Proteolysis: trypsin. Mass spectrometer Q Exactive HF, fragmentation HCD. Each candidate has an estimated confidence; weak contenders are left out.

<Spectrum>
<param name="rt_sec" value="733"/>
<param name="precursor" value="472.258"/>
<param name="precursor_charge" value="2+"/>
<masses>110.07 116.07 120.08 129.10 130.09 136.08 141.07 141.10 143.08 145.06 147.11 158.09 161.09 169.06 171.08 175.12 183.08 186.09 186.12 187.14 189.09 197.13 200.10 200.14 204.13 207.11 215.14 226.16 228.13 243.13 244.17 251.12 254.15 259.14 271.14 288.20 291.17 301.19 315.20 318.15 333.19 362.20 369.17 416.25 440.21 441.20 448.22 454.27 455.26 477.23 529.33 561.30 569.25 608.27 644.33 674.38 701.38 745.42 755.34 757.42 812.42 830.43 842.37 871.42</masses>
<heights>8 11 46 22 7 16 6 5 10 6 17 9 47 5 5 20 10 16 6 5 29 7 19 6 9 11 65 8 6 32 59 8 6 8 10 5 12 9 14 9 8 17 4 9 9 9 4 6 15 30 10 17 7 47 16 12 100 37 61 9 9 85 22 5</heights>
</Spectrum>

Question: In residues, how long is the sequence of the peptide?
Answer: It has 9 residues.

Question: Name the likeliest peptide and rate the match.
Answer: IEGDLTAPK - confident, 99%

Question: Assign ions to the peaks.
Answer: 701.38 (y(7)), 830.43 (y(8)), 215.14 (a(2)), 244.17 (y(2)), 243.13 (b(2)), 129.10 (y(1)-H2O), 147.11 (y(1)), 315.20 (y(3)), 416.25 (y(4)), 812.42 (y(8)-H2O), 226.16 (y(2)-H2O), 130.09 (y(1)-NH3)

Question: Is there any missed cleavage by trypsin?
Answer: None present.

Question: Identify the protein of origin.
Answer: Neuroblast differentiation-associated protein AHNAK-like (A0A8D3CPB8), residues 1216 to 1224.

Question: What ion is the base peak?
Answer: The peak at m/z 701.38 comes from y(7), that is, the last 7 residues (GDLTAPK), charge 1+.

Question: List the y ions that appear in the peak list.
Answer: y1, y2, y3, y4, y7 and y8.